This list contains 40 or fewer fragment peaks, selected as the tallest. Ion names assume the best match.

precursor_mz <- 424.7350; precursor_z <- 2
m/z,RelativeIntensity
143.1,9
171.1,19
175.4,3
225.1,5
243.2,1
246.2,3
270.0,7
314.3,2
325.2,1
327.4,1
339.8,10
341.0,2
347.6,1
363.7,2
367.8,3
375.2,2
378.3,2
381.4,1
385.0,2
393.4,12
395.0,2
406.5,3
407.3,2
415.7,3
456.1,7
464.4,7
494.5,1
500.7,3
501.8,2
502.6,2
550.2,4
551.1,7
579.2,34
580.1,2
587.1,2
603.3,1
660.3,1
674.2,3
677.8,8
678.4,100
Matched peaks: 246.2: y2 +AR, 393.4: y3 +F, 464.4: y4 +A, 579.2: y5 +D, 678.4: y6 +V, 339.8: y6^2, 171.1: b2 +AV, 270.0: b3 +V, 456.1: b5 +DA, 674.2: b7 +FA, 375.2: y3-H2O, 143.1: a2, 580.1: y5 13C
Potential peptides:
- AVVDAFAR	0.98
PTMs: none
Elemental formula: C38H61N11O11
Precursor error: +0.3 ppm
Cleavages seen: 6 of 7
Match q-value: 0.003
Order taken from the database: A1-V2

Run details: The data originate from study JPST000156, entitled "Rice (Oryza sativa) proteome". The sample comes from Oryza sativa. The sample: material: undifferentiated cultured cells; extract: tryptic digest; fraction: SCX fraction 1. The enzyme used for digestion was trypsin. Measured on LTQ Orbitrap. Low-resolution MS/MS; allow 0.5 m/z on fragment masses.